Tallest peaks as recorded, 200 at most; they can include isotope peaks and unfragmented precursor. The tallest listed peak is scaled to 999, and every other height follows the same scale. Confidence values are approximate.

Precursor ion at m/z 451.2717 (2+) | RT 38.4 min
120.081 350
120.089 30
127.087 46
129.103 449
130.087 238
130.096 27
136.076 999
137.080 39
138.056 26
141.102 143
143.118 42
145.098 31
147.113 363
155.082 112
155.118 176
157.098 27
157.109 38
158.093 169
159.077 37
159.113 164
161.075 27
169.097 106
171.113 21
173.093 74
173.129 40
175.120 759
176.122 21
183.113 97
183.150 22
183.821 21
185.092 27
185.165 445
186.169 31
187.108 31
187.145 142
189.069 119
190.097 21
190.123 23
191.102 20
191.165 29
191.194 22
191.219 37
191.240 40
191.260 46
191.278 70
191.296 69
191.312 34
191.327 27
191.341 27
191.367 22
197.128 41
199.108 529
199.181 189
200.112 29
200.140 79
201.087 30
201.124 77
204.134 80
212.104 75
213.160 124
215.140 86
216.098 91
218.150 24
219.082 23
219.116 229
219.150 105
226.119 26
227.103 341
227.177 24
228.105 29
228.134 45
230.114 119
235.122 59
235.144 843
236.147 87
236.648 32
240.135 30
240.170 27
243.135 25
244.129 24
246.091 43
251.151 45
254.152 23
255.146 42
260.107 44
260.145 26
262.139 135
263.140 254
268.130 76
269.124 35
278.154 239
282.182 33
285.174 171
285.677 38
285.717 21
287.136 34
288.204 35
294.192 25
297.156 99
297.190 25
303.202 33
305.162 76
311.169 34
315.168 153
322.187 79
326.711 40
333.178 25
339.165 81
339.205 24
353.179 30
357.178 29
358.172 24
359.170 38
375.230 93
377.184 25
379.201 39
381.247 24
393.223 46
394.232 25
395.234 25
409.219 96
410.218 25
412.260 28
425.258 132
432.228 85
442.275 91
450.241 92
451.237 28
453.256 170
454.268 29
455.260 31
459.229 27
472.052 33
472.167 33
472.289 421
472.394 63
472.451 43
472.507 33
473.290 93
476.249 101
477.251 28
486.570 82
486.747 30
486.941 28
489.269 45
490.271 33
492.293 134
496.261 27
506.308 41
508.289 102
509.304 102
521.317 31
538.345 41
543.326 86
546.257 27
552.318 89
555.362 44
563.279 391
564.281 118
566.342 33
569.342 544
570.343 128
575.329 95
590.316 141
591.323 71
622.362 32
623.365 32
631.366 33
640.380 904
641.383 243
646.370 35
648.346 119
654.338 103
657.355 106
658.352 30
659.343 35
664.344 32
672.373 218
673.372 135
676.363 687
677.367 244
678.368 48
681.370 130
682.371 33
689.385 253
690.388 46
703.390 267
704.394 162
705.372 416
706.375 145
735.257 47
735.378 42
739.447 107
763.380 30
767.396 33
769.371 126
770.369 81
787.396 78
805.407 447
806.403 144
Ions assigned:
147.113  y1 +K
262.139  y2 +D
489.269  y4 +NL
590.316  y5 +T
689.385  y6 +V
213.160  b2 +LV
129.103  y1-H2O
130.087  y1-NH3
244.129  y2-H2O
185.165  a2
186.169  a2 iso1
591.323  y5 iso1
690.388  y6 iso1
Peptide: LVVTNLDK (prob. 0.90)
Matched intensity: 11%
Cleavages seen: 5 of 7
Protein match: Nck-associated protein 1 (NCKAP1, Q9Y2A7)
Looks chimeric with: YVAPPSLR [z=2] - y1 175.120, b2 263.140, y2 288.204, y4 472.289, y5 569.342, y6 640.380, y7 739.447

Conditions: The sample analysed here came from Homo sapiens. Sample details: strain: HEK293T; material: cells; genotype: SFB tag knock-in at endogenous RIF1 N-terminus; treatment: bait: SFB-RIF1; extract: soluble fraction, tandem affinity purification. Peptides were produced with trypsin as the protease. Instrument: Q Exactive HF (fragmentation by HCD).